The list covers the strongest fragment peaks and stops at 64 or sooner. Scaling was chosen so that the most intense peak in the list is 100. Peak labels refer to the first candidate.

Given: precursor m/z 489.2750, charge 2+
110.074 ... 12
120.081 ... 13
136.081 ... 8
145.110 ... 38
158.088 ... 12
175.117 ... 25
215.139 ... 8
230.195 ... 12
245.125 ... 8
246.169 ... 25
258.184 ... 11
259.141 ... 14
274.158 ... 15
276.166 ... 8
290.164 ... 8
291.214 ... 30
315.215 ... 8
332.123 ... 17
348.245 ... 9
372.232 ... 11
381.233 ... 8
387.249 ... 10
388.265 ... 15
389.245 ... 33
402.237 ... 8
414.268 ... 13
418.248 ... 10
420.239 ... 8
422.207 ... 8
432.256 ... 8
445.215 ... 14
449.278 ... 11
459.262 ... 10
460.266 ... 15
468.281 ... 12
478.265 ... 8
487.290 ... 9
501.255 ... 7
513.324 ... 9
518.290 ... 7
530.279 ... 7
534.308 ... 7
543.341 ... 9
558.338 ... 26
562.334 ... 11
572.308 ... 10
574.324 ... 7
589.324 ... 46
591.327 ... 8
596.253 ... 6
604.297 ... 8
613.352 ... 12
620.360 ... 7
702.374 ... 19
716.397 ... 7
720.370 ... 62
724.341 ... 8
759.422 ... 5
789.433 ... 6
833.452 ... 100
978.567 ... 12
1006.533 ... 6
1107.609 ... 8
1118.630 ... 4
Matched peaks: 145.11 is intact tag, 175.12 is y1, 230.20 is a1, 259.14 is y2-NH3, 276.17 is y2, 332.12 is int MAE, 389.25 is y3, 460.27 is b3, 501.26 is y4-NH3, 518.29 is y4, 572.31 is y5-NH3, 589.32 is b4, 702.37 is y6-H2O, 720.37 is y6
Best candidate: (itraq4)-IMAELTR, 99%
Modifications: an iTRAQ 4-plex tag on the N-terminus | Elemental formula: C39[13C]3H76N11[15N]O12S | Calculated monoisotopic mass: 976.5497 Da | Precursor mass error: -14.6 ppm | Bond coverage: 5 of 6 | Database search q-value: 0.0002 | Species: Acidithiobacillus ferrooxidans | Stretches of unproven order: M2-A3

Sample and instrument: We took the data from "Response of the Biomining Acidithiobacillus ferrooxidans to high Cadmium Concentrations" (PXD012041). The analysed material came from Acidithiobacillus ferrooxidans ATCC 53993. Recorded for this sample: strain: ATCC 53993; material: cells; itraq mix: control (114), adapted to 100 mM CdSO4 (115), 60 min shock in 75 mM CdSO4 (116). Protein digestion was performed with trypsin. Measured on TripleTOF 5600.